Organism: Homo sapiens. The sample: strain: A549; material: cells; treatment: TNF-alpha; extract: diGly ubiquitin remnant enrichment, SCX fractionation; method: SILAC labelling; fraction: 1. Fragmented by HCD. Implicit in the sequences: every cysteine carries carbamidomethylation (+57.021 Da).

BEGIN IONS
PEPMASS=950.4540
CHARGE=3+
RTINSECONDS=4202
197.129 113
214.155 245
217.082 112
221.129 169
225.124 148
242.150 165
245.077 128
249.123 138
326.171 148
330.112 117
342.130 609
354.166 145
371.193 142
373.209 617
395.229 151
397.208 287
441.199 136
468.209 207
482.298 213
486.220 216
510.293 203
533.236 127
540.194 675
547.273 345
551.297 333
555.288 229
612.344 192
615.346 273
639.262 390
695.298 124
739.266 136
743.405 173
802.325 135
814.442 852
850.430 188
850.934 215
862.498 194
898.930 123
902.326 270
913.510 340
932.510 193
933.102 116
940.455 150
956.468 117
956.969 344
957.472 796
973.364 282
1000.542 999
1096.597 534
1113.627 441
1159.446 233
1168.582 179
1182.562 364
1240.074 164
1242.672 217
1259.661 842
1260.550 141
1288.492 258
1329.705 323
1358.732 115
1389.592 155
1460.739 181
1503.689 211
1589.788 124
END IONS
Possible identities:
1. QLEDPNGSFSNAEMSELSVAQ[Deamidated]KPEKL | 0.90
Modified residues: deamidation on Q21 | Calculated monoisotopic mass: 2848.3437 Da | Mass error: -1.2 ppm | Intensity explained: 31% | Species: Homo sapiens
Peaks accounted for: 214.155 -> a2, 225.124 -> b2-NH3, 242.150 -> b2, 354.166 -> b3-NH3, 371.193 -> b3, 468.209 -> b4-H2O, 486.220 -> b4, 913.510 -> y8, 1000.542 -> y9, 1096.597 -> y10-NH3, 1113.627 -> y10, 1182.562 -> y22++, 1240.074 -> y23++, 1242.672 -> y11, 1260.550 -> b12, 1329.705 -> y12, 1389.592 -> b13, 1460.739 -> y13, 1589.788 -> y14